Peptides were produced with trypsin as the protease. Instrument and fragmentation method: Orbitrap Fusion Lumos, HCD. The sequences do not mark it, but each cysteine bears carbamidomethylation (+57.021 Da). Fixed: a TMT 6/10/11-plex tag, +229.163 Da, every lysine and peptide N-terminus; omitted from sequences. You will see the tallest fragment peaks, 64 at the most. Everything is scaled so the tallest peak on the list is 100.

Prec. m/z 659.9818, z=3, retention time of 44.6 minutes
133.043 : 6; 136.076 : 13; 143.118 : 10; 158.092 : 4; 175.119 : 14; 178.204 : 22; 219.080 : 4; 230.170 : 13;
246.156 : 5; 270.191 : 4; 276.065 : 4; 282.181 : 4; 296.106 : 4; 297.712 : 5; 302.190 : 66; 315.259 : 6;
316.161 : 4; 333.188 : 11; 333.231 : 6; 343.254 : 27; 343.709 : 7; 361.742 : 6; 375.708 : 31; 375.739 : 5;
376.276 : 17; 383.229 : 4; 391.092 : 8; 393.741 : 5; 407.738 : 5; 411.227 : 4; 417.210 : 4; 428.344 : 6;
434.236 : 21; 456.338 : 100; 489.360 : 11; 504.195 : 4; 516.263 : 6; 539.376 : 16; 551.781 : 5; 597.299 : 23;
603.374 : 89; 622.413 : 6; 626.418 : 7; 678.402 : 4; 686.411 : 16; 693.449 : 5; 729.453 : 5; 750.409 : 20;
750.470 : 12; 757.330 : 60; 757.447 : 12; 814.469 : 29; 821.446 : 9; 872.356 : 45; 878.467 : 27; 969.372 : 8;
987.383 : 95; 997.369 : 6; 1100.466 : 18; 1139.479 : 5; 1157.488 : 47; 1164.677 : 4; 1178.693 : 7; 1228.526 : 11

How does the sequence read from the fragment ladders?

Precursor (3+) at m/z 659.9818: neutral mass 1976.924 Da.

y series | from C-terminus | start H2O + H+ (19.018):
y1 175.119: +156.101 = R
y2 246.156: +71.037 = A
y3 333.188: +87.032 = S
y4 434.236: +101.048 = T
y5 597.299: +163.063 = Y
y6 757.330: +160.031 = C(+57.02)
y7 872.356: +115.026 = D
y8 987.383: +115.027 = D
y9 1100.466: +113.083 = L/I
y10 1157.488: +57.022 = G
y11 1228.526: +71.038 = A
Remainder from the last y ion to MH+: 749.40 = a gap, not read here

Series: b; read from: N-terminus; start: a proton (1.007):
b1 343.254: +342.247 = L/I with the terminal +229.16
b2 456.338: +113.084 = L/I
b3 603.374: +147.036 = M(+15.99)
b4 750.409: +147.035 = M(+15.99)
b5 821.446: +71.037 = A
b6 878.467: +57.021 = G

The peptide assignment is LLM(+15.99)M(+15.99)AGIDDCYTSAR, for which the calculated mass is 1976.921 Da. These steps cannot tell L from I.

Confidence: confident
Fragment annotation:
456.338 → b2
987.383 → y8
603.374 → b3
757.330 → y6
1157.488 → y10
872.356 → y7
814.469 → b6-CH4SO
343.254 → b1
878.467 → b6
597.299 → y5
434.236 → y4
750.409 → b4
1100.466 → y9
539.376 → b3-CH4SO
686.411 → b4-CH4SO
175.119 → y1
136.076 → immonium Y
230.170 → whole tag
757.447 → b5-CH4SO
1228.526 → y11
333.188 → y3
821.446 → b5
391.092 → DDC internal
969.372 → y8-H2O
315.259 → a1
133.043 → immonium C(cam)
428.344 → a2
246.156 → y2
1139.479 → y10-H2O
316.161 → y3-NH3
276.065 → DC internal
219.080 → M(+15.99)A internal
417.210 → y4-NH3
158.092 → y1-NH3